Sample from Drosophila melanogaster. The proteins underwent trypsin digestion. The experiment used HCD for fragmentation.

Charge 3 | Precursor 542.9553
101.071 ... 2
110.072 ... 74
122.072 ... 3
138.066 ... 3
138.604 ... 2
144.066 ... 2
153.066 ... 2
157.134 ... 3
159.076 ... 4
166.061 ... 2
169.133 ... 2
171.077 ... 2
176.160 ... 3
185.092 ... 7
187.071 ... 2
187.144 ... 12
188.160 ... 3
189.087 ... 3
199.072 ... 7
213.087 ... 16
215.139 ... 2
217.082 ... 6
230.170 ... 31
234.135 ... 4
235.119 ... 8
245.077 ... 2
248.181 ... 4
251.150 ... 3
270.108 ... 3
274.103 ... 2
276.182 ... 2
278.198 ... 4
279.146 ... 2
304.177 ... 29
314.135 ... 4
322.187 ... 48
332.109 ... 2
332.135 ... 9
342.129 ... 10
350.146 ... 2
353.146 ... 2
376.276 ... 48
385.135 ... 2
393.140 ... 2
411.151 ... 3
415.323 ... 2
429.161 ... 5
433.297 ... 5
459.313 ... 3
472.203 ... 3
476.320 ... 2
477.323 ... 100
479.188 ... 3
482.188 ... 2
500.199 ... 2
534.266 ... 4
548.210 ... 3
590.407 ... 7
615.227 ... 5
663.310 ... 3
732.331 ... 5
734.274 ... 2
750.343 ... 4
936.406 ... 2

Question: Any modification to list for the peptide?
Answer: Yes. Modification(s): a TMT 6/10/11-plex tag on K13.

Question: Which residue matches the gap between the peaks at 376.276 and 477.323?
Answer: With a residue mass of 101.048, threonine (T) matches the gap of 101.047.

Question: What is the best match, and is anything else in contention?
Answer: ALHPDESADTITK[TMT6plex], near certain

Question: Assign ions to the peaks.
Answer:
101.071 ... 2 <?>
110.072 ... 74 <immonium H>
122.072 ... 3 <?>
138.066 ... 3 <?>
138.604 ... 2 <?>
144.066 ... 2 <?>
153.066 ... 2 <?>
157.134 ... 3 <a2>
159.076 ... 4 <internal SA>
166.061 ... 2 <?>
169.133 ... 2 <?>
171.077 ... 2 <?>
176.160 ... 3 <?>
185.092 ... 7 <internal PD-28>
187.071 ... 2 <internal AD>
187.144 ... 12 <internal TI-28>
188.160 ... 3 <?>
189.087 ... 3 <internal ES-28>
199.072 ... 7 <internal ES-18>
213.087 ... 16 <internal PD>
215.139 ... 2 <internal TI>
217.082 ... 6 <internal ES>
230.170 ... 31 <tag ion>
234.135 ... 4 <?>
235.119 ... 8 <internal HP>
245.077 ... 2 <internal DE>
248.181 ... 4 <?>
251.150 ... 3 <internal LH>
270.108 ... 3 <?>
274.103 ... 2 <internal SAD>
276.182 ... 2 <?>
278.198 ... 4 <?>
279.146 ... 2 <?>
304.177 ... 29 <b3-18>
314.135 ... 4 <?>
322.187 ... 48 <b3>
332.109 ... 2 <internal DES>
332.135 ... 9 <?>
342.129 ... 10 <internal PDE>
350.146 ... 2 <internal HPD>
353.146 ... 2 <?>
376.276 ... 48 <y1>
385.135 ... 2 <?>
393.140 ... 2 <?>
411.151 ... 3 <?>
415.323 ... 2 <?>
429.161 ... 5 <internal PDES>
433.297 ... 5 <?>
459.313 ... 3 <y2-18>
472.203 ... 3 <?>
476.320 ... 2 <?>
477.323 ... 100 <y2>
479.188 ... 3 <internal HPDE>
482.188 ... 2 <?>
500.199 ... 2 <internal PDESA>
534.266 ... 4 <b5>
548.210 ... 3 <?>
590.407 ... 7 <y3>
615.227 ... 5 <internal PDESAD>
663.310 ... 3 <b6>
732.331 ... 5 <b7-18>
734.274 ... 2 <?>
750.343 ... 4 <b7>
936.406 ... 2 <b9>

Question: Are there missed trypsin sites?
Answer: None.